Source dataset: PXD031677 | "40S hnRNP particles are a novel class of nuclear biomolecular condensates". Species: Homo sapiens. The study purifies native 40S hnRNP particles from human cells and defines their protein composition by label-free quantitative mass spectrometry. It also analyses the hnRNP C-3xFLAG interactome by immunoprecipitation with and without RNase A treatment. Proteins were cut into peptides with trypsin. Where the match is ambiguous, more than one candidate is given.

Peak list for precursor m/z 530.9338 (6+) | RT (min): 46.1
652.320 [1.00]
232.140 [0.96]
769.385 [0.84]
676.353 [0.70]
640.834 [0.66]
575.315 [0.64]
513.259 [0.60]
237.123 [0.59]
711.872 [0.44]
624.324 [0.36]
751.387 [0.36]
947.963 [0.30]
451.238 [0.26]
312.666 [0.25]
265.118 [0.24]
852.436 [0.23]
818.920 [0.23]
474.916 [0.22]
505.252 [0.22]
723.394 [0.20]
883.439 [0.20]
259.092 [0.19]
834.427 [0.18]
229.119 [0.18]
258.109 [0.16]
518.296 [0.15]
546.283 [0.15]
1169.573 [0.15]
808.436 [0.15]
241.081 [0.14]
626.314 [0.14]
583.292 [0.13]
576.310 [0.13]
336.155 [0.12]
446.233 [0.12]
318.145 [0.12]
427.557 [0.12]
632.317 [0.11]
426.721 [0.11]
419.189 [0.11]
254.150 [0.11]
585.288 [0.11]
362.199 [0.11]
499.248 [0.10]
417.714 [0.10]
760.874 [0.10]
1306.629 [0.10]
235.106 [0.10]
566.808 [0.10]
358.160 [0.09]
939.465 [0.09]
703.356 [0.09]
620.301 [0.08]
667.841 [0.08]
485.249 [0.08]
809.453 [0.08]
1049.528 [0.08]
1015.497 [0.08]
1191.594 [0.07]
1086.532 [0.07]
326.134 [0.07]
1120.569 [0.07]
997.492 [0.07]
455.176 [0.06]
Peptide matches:
  SRGFGFVTYATVEEVDAAMNARPHKVDGR - 0.99
PTMs: none
Bonds covered: 19 of 28
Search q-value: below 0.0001
Residues whose order the peaks leave open: S1-G5, A21-R22, P23-K25, V26-D27, G28-R29
Marked peaks: 652.320: b6, 232.140: y2, 769.385: y14^2+, 676.353: y12^2+, 640.834: y11^2+, 575.315: y10^2+, 513.259: y14^3+, 237.123: TY-CO internal, 711.872: y13^2+, 624.324: a6, 751.387: b7, 947.963: y17^2+, 451.238: y12^3+, 265.118: TY internal, 852.436: b8, 818.920: y15^2+, 474.916: y13^3+, 505.252: b5, 723.394: a7, 883.439: y16^2+, 259.092: EE internal, 834.427: b8-H2O, 229.119: VE internal, 258.109: DAA internal, 518.296: y9^2+, 546.283: y15^3+, 1169.573: b11-H2O, 808.436: y7, 241.081: EE-H2O internal, 336.155: TYA internal, 446.233: y4, 318.145: TYA-H2O internal, 427.557: y11^3+, 426.721: b8^2+, 585.288: b11-H2O^2+, 499.248: b9-H2O^2+, 417.714: b8-H2O^2+, 760.874: y14-NH3^2+, 235.106: YA internal, 358.160: VEE internal, 703.356: y13-NH3^2+, 667.841: y12-NH3^2+, 1015.497: b9, 1086.532: b10, 997.492: y18^2+